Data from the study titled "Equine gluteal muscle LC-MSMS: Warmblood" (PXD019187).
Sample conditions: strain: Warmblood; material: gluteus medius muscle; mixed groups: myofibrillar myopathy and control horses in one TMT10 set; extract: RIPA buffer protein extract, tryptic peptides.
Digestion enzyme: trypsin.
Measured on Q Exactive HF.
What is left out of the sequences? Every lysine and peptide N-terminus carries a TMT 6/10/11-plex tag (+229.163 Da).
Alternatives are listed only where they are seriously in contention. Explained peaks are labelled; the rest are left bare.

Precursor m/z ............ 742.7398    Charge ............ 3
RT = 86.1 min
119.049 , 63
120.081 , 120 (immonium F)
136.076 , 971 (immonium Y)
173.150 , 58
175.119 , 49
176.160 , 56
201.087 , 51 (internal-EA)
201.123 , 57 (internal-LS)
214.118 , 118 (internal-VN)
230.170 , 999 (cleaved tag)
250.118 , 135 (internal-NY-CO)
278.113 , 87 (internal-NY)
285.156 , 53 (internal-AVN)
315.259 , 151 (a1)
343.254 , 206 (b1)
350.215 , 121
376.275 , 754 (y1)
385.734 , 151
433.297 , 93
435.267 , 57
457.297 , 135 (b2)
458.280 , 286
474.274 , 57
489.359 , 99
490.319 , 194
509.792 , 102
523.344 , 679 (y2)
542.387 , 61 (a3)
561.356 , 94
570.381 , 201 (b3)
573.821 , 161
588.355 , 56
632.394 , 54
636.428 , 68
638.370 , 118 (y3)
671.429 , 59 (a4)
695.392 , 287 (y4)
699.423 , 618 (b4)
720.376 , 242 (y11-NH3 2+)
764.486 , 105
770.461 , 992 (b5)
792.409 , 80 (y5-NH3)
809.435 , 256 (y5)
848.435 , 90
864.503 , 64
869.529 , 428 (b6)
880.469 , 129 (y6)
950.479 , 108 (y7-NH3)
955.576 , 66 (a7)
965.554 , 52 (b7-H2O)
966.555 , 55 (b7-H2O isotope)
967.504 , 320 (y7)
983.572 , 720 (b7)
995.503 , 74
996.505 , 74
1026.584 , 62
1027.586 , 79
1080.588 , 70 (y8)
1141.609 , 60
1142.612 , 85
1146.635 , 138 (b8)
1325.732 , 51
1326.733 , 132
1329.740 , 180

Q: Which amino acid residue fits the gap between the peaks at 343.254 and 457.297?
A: For a gap of 114.043, the match is asparagine (N), with residue mass 114.043.

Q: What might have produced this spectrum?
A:
- LNLEAVNYLSANGDFK (very strong, 99%)

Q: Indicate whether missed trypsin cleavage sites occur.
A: Missed cleavages: none.

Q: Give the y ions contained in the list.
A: y1, y2, y3, y4, y5, y6, y7 and y8.

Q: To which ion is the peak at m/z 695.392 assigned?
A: You are looking at y4 at m/z 695.392, which corresponds to the last 4 residues (GDFK), charge 1+.

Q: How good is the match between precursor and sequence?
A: Theoretical m/z = 742.7439, thus error = -5.5 ppm.